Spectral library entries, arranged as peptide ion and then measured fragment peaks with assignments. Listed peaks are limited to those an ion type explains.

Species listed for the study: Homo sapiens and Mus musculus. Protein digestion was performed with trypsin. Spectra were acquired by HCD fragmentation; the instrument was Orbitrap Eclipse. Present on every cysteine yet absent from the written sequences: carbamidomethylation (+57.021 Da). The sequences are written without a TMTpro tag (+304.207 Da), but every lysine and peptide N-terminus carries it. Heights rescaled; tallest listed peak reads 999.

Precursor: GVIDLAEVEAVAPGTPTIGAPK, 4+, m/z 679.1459
155.082 70 PG internal
171.113 70 AV internal
181.097 91 TP-H2O internal
199.108 69 TP internal
201.087 158 AE internal
201.123 62 ID-CO internal
229.118 144 ID internal
238.119 65 PGT-H2O internal
256.129 131 PGT internal
274.690 237 y2^2+
300.156 71 DLA internal
305.215 111 whole tag
327.167 39 APGT internal
362.236 47 b1
369.214 43 PTIG internal
433.310 34 a2
437.272 368 y6-NH3^2+
451.320 370 y1
454.230 31 PGTPT internal
461.305 189 b2
494.312 31 y7^2+
548.373 960 y2
574.389 120 b3
619.410 55 y3
676.431 244 y4
689.415 999 b4
789.515 53 y5
802.499 379 b5
873.536 252 b6
890.564 33 y6
987.616 55 y7
1002.578 425 b7
1101.647 39 b8
1230.687 40 b9
1301.726 44 b10
Estimated confidence: 99%

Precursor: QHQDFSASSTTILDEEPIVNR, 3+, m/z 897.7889
120.081 38 immonium F
175.119 162 y1
183.149 136 PI-CO internal
211.144 115 PI internal
244.093 47 QD internal
245.077 56 DE internal
272.135 97 y2-NH3
285.670 111 b2^2+
289.162 71 y2
305.214 50 whole tag
310.212 61 PIV internal
349.699 285 b3^2+
371.204 54 y3-NH3
374.120 46 DEE internal
381.152 45 HQD internal
388.230 77 y3
398.207 38 b4-H2O^2+
398.699 130 b4-NH3^2+
405.278 70 a1
407.212 999 b4^2+
433.273 430 b1
471.172 42 DEEP internal
480.747 284 b5^2+
515.257 434 b6-H2O^2+
524.263 229 b6^2+
542.337 122 a2
550.776 238 b7-H2O^2+
559.781 136 b7^2+
570.332 379 b2
581.341 119 y5-NH3
594.292 164 b8-H2O^2+
598.367 585 y5
603.297 107 b8^2+
637.808 53 b9-H2O^2+
698.391 104 b3
709.400 40 y6-H2O
727.410 175 y6
813.417 171 b4
838.441 68 y7-H2O
856.452 369 y7
960.485 58 b5
971.479 331 y8
1029.505 46 b6-H2O
1047.517 44 b6
1084.563 369 y9
1197.647 136 y10
1298.695 112 y11
1399.741 59 y12
1573.807 42 y14
Estimated confidence: 99%

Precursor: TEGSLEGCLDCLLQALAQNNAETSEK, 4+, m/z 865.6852
185.128 94 AL internal
200.103 204 QA internal
218.059 150 GC internal
229.093 90 NN internal
242.150 129 LQ internal
246.127 161 CL-CO internal
274.122 133 CL internal
276.065 142 DC internal
300.130 89 NNA internal
305.214 185 whole tag
313.187 214 LQA internal
389.149 273 CLD internal
406.262 214 b1
446.171 113 GCLD internal
451.320 999 y1
535.305 162 b2
562.352 99 y2-H2O
580.363 434 y2
592.326 158 b3
651.363 122 a4
661.348 336 b4-H2O
667.395 610 y3
679.358 830 b4
764.447 132 a5
768.442 692 y4
774.432 195 b5-H2O
792.442 812 b5
879.473 155 y5-H2O
897.485 287 y5
921.485 838 b6
968.523 157 y6
978.506 391 b7
1110.543 136 a8
1138.537 394 b8
1366.649 231 b10
Estimated confidence: 99%